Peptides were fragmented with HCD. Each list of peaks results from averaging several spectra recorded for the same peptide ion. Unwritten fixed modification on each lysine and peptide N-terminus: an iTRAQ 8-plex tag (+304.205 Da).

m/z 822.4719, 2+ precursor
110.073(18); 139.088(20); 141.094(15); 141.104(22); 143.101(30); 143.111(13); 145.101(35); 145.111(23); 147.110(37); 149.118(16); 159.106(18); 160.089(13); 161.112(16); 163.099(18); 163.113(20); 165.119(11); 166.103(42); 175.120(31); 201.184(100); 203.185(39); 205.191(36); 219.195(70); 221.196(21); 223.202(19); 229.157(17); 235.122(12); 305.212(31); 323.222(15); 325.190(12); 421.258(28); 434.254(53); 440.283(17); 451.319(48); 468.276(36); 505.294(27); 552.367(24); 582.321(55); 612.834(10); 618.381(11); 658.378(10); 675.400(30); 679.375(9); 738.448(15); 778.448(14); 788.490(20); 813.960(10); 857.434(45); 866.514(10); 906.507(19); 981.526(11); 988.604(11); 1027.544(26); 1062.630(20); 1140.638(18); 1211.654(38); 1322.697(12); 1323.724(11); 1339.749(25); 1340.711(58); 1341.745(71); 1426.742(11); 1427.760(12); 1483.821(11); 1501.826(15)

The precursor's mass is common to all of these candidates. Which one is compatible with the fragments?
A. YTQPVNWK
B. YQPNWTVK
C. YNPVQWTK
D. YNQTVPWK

Answer: C

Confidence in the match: 99%
Ion assignments: 305.21: intact tag; 440.28: a(1); 451.32: y(1); 468.28: b(1); 552.37: y(2); 582.32: b(2); 679.38: b(3); 738.45: y(3); 778.45: b(4); 813.96: precursor-NH3++; 866.51: y(4); 906.51: b(5); 1062.63: y(6)